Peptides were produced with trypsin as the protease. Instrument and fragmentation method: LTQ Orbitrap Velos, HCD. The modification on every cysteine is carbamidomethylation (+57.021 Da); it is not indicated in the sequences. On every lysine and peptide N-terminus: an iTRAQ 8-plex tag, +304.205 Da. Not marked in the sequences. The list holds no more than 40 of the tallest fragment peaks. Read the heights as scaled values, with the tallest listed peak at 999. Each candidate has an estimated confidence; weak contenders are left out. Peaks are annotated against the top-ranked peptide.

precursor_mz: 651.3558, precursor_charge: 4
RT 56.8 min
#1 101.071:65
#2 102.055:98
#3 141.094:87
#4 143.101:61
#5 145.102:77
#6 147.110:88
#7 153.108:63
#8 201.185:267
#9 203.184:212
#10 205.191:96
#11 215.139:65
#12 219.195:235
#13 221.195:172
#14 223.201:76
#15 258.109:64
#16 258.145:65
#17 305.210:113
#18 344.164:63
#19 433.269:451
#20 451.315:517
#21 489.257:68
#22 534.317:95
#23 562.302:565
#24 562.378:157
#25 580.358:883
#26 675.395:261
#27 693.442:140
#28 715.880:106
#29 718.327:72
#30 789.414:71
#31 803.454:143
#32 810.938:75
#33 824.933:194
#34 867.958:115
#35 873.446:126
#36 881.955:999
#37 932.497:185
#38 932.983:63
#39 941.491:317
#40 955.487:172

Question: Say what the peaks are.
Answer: 101.071 is imm. Q | 102.055 is imm. E | 258.109 is internal QE | 305.210 is tag ion | 433.269 is b1 | 451.315 is y1 | 489.257 is internal RFAN | 534.317 is a2 | 580.358 is y2 | 675.395 is b3 | 693.442 is y3 | 715.880 is b9²⁺ | 789.414 is b10²⁺ | 803.454 is b4 | 824.933 is b11²⁺ | 873.446 is b12-NH3²⁺ | 881.955 is b12²⁺ | 932.497 is b5 | 955.487 is b13²⁺

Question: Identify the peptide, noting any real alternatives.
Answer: QELQELNDRFANFIEK 99%

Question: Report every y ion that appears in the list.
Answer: y1, y2 and y3.

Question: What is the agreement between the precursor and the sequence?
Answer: The calculated m/z is 651.3576, so the error is -2.7 ppm.